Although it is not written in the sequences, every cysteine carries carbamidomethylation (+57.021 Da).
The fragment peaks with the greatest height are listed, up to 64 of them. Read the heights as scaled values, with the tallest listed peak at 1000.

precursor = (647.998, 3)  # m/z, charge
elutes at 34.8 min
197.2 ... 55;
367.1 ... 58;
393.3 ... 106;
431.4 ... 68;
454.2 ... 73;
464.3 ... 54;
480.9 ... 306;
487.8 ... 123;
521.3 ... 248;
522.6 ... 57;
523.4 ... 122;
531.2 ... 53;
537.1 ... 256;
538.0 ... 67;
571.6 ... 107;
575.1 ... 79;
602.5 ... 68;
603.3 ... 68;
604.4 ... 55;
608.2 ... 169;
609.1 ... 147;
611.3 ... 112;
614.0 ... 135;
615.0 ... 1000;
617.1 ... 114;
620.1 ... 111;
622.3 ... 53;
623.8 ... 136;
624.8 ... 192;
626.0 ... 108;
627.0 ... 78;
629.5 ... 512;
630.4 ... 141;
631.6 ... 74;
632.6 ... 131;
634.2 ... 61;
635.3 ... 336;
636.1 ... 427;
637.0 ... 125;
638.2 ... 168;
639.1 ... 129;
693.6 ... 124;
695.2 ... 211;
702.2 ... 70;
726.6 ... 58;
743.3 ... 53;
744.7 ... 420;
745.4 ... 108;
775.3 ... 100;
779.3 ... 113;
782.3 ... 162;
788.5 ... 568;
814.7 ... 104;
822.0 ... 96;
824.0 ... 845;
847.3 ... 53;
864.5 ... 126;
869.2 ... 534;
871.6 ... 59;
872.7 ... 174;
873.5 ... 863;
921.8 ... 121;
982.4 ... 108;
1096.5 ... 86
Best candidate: VPVASPSAHNISSSSGAPDR[Label:13C(6)] (0.99)
Modified residues: a heavy SILAC label on R20
Matched intensity: 58%
Organism: Mus musculus
Measured neutral mass: 1940.972 Da
Residues the ladder does not order: V3-A4, P6-S7, G16-A17, P18-R20
Marked peaks:
b(4)+	367.1
b(5)+	454.2
b(10)++	480.9
y(5)+	521.3
b(11)++	537.1
y(6)+	608.2
y(19)+++	615.0
y(12)++	617.1
b(7)+	638.2
y(7)+	695.2
b(15)-H2O++	702.2
y(15)++	744.7
b(17)++	775.3
y(16)-H2O++	779.3
y(8)+	782.3
y(16)++	788.5
b(18)++ or y(17)++	824.0
y(18)-H2O++	864.5
y(9)+	869.2
y(18)++	873.5
y(19)++	921.8
y(10)+	982.4
y(11)+	1096.5

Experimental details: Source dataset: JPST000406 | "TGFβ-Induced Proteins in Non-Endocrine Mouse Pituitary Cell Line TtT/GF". The sample material stems from Mus musculus. Sample details: strain: TtT/GF; material: cultured cells; silac mix: vehicle (light) and SB431542 TGFβ receptor I inhibitor (heavy); fraction: fraction 15. Enzymatic digestion was performed using trypsin. The mass spectrometer was LTQ Orbitrap. Fragment m/z values are accurate only to about 0.5.